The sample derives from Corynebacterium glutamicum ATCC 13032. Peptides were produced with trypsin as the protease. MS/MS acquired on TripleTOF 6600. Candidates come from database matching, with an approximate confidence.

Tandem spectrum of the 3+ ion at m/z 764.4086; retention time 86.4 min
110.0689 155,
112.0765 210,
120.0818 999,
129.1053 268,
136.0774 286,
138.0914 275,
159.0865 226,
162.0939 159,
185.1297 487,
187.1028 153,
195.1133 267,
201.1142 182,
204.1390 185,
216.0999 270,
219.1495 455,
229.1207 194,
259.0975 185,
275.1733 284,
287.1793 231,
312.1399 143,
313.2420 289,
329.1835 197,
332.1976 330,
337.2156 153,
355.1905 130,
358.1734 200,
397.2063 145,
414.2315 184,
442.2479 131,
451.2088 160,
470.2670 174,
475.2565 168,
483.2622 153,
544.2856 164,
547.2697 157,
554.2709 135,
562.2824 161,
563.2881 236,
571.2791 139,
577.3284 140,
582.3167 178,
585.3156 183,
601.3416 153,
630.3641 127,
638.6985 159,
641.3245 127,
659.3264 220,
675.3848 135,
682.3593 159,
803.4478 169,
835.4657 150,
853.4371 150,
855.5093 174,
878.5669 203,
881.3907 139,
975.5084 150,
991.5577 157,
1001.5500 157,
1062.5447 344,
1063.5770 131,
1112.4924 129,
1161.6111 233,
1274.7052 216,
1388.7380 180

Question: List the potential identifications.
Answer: IAFVEELTNLVSGDKLSAEAGK
Confidence: 99%

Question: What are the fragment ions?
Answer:
120.0818	immonium F
138.0914	y3++
185.1297	b2+
229.1207	y5-H2O++
275.1733	y3+
329.1835	y7-H2O++
332.1976	b3+
475.2565	y5+
562.2824	y6+
803.4478	y8+
975.5084	y10+
1062.5447	y11+
1161.6111	y12+
1274.7052	y13+
1388.7380	y14+

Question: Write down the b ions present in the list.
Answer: b2 and b3.

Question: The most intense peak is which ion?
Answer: Ion: immonium F. m/z: 120.0818. Corresponds to the immonium ion of phenylalanine.